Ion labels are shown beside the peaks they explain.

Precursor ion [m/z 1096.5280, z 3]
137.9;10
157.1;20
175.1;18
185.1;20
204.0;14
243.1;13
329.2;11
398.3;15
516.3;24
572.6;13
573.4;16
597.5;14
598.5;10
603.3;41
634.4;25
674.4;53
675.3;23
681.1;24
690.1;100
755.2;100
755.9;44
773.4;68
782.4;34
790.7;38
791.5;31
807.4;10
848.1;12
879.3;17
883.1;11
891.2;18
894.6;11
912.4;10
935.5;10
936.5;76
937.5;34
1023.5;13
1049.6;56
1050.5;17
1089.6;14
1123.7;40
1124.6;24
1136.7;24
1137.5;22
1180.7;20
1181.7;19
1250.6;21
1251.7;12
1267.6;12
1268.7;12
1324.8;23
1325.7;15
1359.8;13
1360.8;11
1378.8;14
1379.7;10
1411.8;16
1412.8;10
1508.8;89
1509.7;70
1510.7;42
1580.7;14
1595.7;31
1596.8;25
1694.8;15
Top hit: none found

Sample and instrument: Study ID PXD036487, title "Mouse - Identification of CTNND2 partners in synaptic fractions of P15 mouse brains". The sample was sourced from Mus musculus. The sample: strain: Swiss; material: brain synaptic membrane fraction; time: postnatal day 15. For digestion, trypsin was used. The spectra come from Orbitrap Fusion, and fragmentation was by HCD. Fragment masses are of low resolution, good to about 0.5 m/z.